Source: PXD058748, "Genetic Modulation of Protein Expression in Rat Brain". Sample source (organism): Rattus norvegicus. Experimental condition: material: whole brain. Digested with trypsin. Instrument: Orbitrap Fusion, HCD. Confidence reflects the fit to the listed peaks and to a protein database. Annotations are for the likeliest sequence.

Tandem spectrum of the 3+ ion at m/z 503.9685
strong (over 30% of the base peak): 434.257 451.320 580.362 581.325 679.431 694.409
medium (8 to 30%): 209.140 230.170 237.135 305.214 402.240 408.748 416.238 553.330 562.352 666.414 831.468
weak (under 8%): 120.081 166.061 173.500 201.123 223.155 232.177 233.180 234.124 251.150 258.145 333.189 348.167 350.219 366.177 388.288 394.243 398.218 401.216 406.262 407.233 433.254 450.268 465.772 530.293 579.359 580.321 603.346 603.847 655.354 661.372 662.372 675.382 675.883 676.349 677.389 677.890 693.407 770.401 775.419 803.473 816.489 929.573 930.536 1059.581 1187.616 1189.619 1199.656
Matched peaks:
451.320 → y1
580.362 → y2
679.431 → y3
816.489 → y4
408.748 → y4^2
694.409 → b3
831.468 → b4
416.238 → b4^2
930.536 → b5
465.772 → b5^2
1059.581 → b6
530.293 → b6^2
562.352 → y2-H2O
407.233 → b4-H2O^2
666.414 → a3
803.473 → a4
209.140 → int(HV-CO)
237.135 → int(HV)
348.167 → int(EHV-H2O)
366.177 → int(EHV)
120.081 → imm F
305.214 → intact tag
Leading candidate: [TMTpro]-FLEHVEK[TMTpro]
Certainty: 0.50
Other candidates: [TMTpro]-FELHVEK[TMTpro] (confidence 0.35)
These differ by one swap of neighbours.
Measured neutral mass: 1508.884 Da